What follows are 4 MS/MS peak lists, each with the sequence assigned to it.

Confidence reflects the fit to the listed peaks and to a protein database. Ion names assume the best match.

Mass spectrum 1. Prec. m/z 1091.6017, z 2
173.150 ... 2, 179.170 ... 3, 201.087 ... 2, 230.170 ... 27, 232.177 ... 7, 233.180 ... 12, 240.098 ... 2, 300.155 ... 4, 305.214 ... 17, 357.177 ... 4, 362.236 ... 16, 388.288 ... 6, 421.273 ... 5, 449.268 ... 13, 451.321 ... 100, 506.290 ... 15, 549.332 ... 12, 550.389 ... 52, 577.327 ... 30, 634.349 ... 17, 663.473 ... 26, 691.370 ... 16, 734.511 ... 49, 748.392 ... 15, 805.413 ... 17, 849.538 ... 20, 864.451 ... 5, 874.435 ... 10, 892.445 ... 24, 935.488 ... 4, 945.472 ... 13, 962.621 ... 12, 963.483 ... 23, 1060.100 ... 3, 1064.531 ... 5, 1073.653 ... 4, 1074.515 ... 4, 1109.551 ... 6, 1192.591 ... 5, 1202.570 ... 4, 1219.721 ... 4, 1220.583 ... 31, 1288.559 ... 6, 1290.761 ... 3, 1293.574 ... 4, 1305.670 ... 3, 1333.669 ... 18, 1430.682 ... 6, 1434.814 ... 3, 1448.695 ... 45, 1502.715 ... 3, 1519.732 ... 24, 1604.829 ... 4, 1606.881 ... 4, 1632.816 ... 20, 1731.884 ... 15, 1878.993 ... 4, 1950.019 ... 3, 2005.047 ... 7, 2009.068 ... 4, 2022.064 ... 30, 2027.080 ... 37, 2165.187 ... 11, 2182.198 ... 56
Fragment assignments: y1 +K(tmtpro) (451.321), y2 +V (550.389), y3 +L (663.473), y4 +A (734.511), y5 +D (849.538), y6 +L (962.621), y8 +EQ (1219.721), y9 +A (1290.761), y11 +GS (1434.814), b1 +(tmtpro)-G (362.236), b2 +S (449.268), b3 +G (506.290), b4 +A (577.327), b5 +G (634.349), b6 +G (691.370), b7 +G (748.392), b8 +G (805.413), b9 +S (892.445), b10 +A (963.483), b12 +EQ (1220.583), b13 +L (1333.669), b14 +D (1448.695), b15 +A (1519.732), b16 +L (1632.816), b17 +V (1731.884), y7-17 (1073.653), b9-18 (874.435), b10-18 (945.472), b11-18 (1074.515), b12-18 (1202.570), b14-18 (1430.682), b15-17 (1502.715), a2 (421.273), a4 (549.332), a9 (864.451), a10 (935.488), a12 (1192.591), a13 (1305.670), a16 (1604.829), prec (2182.198), int(AE) (201.087), int(LDA) (300.155), int(QLD) (357.177), whole tag (305.214)
First choice: (tmtpro)-GSGAGGGGSAEQLDALVK(tmtpro) (0.99)
Modifications: a TMTpro tag on the N-terminus and a TMTpro tag on K18 | Error: +0.1 ppm | Measured neutral mass: 2181.189 Da

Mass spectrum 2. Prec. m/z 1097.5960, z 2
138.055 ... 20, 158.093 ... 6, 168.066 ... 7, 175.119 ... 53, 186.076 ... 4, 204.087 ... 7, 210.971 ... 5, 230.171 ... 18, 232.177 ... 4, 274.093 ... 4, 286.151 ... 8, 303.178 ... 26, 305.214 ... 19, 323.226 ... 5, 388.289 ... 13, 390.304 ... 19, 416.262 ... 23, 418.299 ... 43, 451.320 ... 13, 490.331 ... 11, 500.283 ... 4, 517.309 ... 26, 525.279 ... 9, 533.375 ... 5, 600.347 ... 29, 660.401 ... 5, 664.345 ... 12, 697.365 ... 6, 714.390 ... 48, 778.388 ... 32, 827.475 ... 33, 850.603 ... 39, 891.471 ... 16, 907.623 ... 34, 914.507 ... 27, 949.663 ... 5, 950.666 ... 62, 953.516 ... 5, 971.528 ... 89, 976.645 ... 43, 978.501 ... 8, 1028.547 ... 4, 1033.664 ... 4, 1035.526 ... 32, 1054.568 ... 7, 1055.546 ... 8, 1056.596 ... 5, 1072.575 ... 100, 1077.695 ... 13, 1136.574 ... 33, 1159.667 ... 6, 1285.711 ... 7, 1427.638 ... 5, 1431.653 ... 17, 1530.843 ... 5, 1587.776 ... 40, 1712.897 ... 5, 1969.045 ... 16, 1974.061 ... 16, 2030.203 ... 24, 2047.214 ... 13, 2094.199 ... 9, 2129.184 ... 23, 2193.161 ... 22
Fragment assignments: y1 +R (175.119), y2 +Q (303.178), y3 +L (416.262), y4 +T (517.309), y5 +M(ox) (664.345), y6 +N (778.388), y7 +L (891.471), y8 +S (978.501), y9 +G (1035.526), y10 +T (1136.574), b1 +(tmtpro)-I (418.299), b2 +K(tmtpro) (850.603), b3 +G (907.623), b5 +C(triox)T (1159.667), b9 (1530.843), y1-17 (158.093), y2-17 (286.151), y4-17 (500.283), y5-64 (600.347), y6-64 (714.390), y7-64 (827.475), y8-64 (914.507), y9-64 (971.528), y10-64 (1072.575), y13-64 (1712.897), b7-18 (1285.711), a1 (390.304), whole tag (305.214)
First choice: (tmtpro)-IK(tmtpro)GC(triox)TGSLNM(ox)TLQR (0.90)
Modifications: a TMTpro tag on the N-terminus, a TMTpro tag on K2, trioxidation on C4 and oxidation on M10 | Error: +1.4 ppm | Measured neutral mass: 2193.177 Da

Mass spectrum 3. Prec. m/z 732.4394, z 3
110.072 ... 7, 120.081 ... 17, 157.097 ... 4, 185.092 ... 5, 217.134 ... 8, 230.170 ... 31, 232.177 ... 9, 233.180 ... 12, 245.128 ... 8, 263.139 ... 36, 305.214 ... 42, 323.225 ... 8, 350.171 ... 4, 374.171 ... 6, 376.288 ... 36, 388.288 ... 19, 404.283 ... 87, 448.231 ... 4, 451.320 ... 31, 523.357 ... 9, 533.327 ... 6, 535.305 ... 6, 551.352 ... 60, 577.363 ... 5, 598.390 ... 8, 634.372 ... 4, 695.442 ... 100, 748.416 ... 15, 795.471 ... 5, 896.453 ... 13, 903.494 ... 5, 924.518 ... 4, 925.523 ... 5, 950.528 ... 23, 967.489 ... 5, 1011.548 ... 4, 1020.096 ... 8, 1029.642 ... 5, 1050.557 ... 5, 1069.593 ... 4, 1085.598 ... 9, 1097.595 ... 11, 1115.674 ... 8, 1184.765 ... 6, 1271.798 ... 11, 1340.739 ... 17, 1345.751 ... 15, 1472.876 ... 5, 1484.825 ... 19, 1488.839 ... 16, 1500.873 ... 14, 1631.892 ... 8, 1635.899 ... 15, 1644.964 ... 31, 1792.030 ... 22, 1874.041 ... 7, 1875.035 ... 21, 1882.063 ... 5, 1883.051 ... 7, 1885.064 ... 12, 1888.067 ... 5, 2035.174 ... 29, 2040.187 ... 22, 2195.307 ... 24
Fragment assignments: y1 +K(tmtpro) (451.320), y2 +F (598.390), y3 +P (695.442), y5 +GK(tmtpro) (1184.765), y6 +S (1271.798), y9 +PFE (1644.964), y10 +F (1792.030), b1 +(tmtpro)-V (404.283), b2 +F (551.352), b4 +PF (795.471), b5 +E (924.518), b6 +S (1011.548), b8 +GK(tmtpro) (1500.873), b7-18 (1050.557), a1 (376.288), a2 (523.357), a8 (1472.876), prec (2195.307), int(FP-28) (217.134), int(FP) (245.128), int(PFE) (374.171), int(SGK(tmtpro)) (577.363), int(PFESGK(tmtpro)) (950.528), imm. F (120.081), whole tag (305.214), b5 13C (925.523)
First choice: (tmtpro)-VFPFESGK(tmtpro)PFK(tmtpro) (0.99)
Modifications: a TMTpro tag on the N-terminus, a TMTpro tag on K8 and a TMTpro tag on K11 | Error: -0.4 ppm | Measured neutral mass: 2194.296 Da

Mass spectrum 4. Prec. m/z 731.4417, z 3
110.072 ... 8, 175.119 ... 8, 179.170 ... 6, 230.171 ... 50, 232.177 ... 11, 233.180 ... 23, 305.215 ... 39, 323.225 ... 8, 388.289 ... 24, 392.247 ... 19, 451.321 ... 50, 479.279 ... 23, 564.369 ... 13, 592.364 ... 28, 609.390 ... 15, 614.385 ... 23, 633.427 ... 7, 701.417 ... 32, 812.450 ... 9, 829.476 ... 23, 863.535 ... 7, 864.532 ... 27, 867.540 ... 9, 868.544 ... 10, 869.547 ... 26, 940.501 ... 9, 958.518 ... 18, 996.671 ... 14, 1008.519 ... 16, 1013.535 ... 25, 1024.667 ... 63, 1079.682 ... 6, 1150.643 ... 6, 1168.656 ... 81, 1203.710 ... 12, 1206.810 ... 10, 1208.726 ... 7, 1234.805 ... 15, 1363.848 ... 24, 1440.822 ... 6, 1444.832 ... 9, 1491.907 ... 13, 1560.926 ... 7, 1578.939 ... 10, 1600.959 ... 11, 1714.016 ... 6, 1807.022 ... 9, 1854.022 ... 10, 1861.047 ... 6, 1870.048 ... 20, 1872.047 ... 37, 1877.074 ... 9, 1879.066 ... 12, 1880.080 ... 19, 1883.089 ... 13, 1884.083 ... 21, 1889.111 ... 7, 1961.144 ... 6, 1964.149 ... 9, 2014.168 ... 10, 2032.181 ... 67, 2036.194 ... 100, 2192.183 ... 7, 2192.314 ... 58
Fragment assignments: y1 +K(tmtpro) (451.321), y2 +Y (614.385), y3 +S (701.417), y4 +Q (829.476), y5 +E (958.518), y7 +PL (1168.656), y8 +K(tmtpro) (1600.959), b1 +(tmtpro)-S (392.247), b2 +S (479.279), b3 +I (592.364), b4 +K(tmtpro) (1024.667), b6 +PL (1234.805), b7 +E (1363.848), b8 +Q (1491.907), b9 +S (1578.939), y4-17 (812.450), y5-18 (940.501), y7-18 (1150.643), b6-17(2+) (609.390), b9-18 (1560.926), a3 (564.369), a4 (996.671), a6 (1206.810), prec (2192.314), int(SIK(tmtpro)) (633.427), whole tag (305.215)
First choice: (tmtpro)-SSIK(tmtpro)PLEQSYK(tmtpro) (0.99)
Modifications: a TMTpro tag on the N-terminus, a TMTpro tag on K4 and a TMTpro tag on K11 | Error: -0.1 ppm | Measured neutral mass: 2191.303 Da

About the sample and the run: The sample was taken from Homo sapiens. The proteins were cleaved with trypsin. What were the spectra measured on? Q Exactive HF-X. Charge deconvolution was applied to those fragments whose charge was readable.